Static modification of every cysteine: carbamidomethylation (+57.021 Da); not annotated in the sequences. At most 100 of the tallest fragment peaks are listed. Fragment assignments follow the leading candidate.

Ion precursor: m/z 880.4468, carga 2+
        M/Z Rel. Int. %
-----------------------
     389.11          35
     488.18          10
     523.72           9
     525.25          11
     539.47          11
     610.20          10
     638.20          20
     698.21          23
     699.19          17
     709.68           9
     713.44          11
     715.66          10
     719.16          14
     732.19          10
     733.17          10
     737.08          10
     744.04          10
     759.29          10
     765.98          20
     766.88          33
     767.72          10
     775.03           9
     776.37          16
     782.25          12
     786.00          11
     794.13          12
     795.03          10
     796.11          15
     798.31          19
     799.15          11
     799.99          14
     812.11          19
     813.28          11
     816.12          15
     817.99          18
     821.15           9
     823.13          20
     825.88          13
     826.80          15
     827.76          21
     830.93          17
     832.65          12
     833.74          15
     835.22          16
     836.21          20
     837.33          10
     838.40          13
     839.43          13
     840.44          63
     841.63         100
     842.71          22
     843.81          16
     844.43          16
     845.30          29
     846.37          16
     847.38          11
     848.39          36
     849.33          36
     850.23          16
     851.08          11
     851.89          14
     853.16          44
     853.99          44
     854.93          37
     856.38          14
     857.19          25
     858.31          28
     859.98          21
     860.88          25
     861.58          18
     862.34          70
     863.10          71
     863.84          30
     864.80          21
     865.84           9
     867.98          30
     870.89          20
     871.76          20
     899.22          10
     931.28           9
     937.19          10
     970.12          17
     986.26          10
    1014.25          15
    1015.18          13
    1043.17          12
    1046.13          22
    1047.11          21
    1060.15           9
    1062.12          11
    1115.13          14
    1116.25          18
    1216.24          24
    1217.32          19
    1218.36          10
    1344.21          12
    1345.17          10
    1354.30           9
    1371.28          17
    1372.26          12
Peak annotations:
389.11,y3 +IEK
488.18,y4 +V
698.21,y6 +PL
812.11,y7 +N
899.22,y8 +S
1014.25,y9 +D
1216.24,y11 +TT
1062.12,b10
1371.28,b13 +PLV
794.13,y14 2+ or y7-H2O
813.28,y7 iso1
1217.32,y11 iso1
1372.26,b13 iso1
Proposed peptide: TAGWQTTDSNPLVIEK [80%] or something else [20%]

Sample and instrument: Proteolysis was carried out with trypsin. Fragmentation: CID. The fragment scans are low resolution (about ±0.5 m/z).